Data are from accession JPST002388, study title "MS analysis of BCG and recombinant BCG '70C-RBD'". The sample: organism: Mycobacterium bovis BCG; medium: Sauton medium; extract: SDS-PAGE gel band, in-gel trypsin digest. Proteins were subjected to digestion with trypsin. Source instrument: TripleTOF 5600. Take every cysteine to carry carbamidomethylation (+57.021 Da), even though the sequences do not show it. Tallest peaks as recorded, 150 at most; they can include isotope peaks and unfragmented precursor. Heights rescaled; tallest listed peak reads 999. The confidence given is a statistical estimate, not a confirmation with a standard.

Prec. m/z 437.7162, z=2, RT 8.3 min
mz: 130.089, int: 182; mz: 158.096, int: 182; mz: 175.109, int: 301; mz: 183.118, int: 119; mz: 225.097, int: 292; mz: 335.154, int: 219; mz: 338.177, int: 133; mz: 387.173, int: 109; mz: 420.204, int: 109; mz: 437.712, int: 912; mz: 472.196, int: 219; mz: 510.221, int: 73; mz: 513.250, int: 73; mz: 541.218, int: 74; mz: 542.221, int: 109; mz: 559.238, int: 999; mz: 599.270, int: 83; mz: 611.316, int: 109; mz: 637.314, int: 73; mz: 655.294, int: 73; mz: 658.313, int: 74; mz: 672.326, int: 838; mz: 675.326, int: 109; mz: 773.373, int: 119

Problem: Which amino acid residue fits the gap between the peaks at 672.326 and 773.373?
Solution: Peak-to-peak difference 101.047; matches threonine (T), residue mass 101.048.

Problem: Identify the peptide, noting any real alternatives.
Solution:
1. TTISHCR [probable, 90%]

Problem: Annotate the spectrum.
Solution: a2 (175.109), int. SH (225.097), y2 (335.154), parent²⁺ (437.712), y4-NH3 (542.221), y4 (559.238), y5-NH3 (655.294), y5 (672.326), y6 (773.373)

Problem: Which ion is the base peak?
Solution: At m/z 559.238 the ion is y4, which denotes the last 4 residues (SHCR), charge 1+.